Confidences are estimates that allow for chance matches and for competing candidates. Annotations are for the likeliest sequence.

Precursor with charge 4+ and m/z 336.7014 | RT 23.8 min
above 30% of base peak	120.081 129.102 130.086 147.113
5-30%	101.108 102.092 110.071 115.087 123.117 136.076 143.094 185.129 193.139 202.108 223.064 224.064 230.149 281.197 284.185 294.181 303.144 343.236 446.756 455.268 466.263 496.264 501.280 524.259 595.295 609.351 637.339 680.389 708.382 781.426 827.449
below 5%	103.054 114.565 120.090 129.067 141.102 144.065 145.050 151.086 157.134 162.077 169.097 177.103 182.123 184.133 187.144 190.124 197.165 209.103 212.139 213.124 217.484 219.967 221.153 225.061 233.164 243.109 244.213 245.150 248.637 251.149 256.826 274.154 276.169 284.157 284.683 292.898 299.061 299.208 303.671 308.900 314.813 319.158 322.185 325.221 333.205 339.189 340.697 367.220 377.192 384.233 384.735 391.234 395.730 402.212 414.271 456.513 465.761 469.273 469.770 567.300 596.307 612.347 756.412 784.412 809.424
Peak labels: 101.108 [a1+], 120.081 [immonium F], 129.102 [y1-H2O+], 130.086 [y1-NH3+], 136.076 [immonium Y], 147.113 [y1+], 212.139 [b2-H2O+], 213.124 [b2-NH3+], 230.149 [b2+], 245.150 [b6+++], 276.169 [y2-H2O+], 294.181 [y2+], 325.221 [b3-H2O+], 343.236 [b3+], 367.220 [b6++], 377.192 [int. YRG], 384.233 [y6++], 395.730 [b7++], 414.271 [b4+], 465.761 [y7++], 469.273 [b8++], 501.280 [y8++], 524.259 [int. YRGF]
Hits:
  KTLAYRGFIFK (firm)
Protein's organism: Homo sapiens | Order not shown by the fragments: K1-T2

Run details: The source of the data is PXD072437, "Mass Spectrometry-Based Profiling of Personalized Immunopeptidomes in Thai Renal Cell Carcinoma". Source organism: Homo sapiens. Sample conditions: material: kidney tumour tissue; clinical group: renal cell carcinoma; extract: HLA class I immunopeptides (W6/32 immunoprecipitation); fraction: 5. Digestion protocol: none (no protease). The spectra were recorded on Q Exactive HF.